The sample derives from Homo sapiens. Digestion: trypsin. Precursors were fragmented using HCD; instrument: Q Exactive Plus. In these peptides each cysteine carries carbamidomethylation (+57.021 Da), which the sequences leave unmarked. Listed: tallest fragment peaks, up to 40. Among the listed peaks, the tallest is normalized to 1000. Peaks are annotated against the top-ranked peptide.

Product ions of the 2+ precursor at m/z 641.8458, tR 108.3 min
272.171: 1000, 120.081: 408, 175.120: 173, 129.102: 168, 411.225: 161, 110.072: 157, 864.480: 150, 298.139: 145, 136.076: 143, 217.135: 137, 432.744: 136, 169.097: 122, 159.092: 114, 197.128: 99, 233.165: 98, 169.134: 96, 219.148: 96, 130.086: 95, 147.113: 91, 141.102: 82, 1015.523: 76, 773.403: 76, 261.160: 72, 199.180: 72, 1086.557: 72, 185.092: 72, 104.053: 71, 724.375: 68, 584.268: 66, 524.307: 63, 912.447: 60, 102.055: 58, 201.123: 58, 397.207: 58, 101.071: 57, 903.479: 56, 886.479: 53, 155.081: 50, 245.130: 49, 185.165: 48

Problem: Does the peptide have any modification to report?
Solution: No modification to report.

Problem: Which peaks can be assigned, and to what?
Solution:
102.055	imm(E)
169.134	a2
175.120	y1
197.128	b2
272.171	y2
298.139	int(PAE)
397.207	b4
411.225	int(PAEL)
524.307	int(PAELI)
773.403	y6
886.479	y7
1015.523	y8
1086.557	y9

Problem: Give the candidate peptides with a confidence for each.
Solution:
1. VPAELICLDPR, confident, 99%

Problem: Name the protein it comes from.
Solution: WD repeat-containing protein 46 (WDR46, O15213), residues 509 to 519.

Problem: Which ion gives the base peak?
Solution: That peak, m/z 272.171, is y2: the last 2 residues (PR), charge 1+.